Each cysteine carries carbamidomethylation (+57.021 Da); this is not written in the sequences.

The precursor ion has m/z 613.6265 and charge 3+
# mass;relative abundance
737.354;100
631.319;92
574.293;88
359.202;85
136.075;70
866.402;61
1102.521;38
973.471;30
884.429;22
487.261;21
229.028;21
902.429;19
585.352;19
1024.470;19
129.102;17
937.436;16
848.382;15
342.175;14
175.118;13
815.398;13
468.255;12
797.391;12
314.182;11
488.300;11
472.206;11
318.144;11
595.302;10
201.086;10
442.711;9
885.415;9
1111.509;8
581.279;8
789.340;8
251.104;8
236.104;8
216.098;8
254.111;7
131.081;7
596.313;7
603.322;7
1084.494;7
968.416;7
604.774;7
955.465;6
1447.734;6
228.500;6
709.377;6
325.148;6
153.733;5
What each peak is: imm(Y) (136.075); y1 (175.118); AE internal (201.086); SQ internal (216.098); YS internal (251.104); b3 (314.182); PGY internal (318.144); y3-NH3 (342.175); y3 (359.202); b9-H2O++ (442.711); b5 (468.255); y4 (487.261); y5 (574.293); a6 (603.322); y11++ (604.774); b6 (631.319); y6 (737.354); b8-H2O (797.391); b8 (815.398); y7-H2O (848.382); y7 (866.402); b9-H2O (884.429); b9-NH3 (885.415); b9 (902.429); y8 (937.436); b10-H2O (955.465); b10 (973.471); y9 (1024.470); b11-H2O (1084.494); b11 (1102.521); y10 (1111.509)
Sequence: KGQPGYPSSAEYSQPSR [99%]
Molecular formula: C79H119N23O28
Calculated monoisotopic mass: 1837.8595 Da
Mass error: -1.0 ppm
Bond coverage: 12 of 16
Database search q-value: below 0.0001
Protein: Protein bassoon (BSN, Q9UPA5)
Species: Homo sapiens

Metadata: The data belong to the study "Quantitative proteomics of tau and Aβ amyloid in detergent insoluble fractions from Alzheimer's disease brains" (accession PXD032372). The origin of the sample is Homo sapiens. Experimental condition: material: frontal cortex; clinical group: Alzheimer's disease. Digest: trypsin. How were the spectra acquired? On Orbitrap Eclipse, using HCD.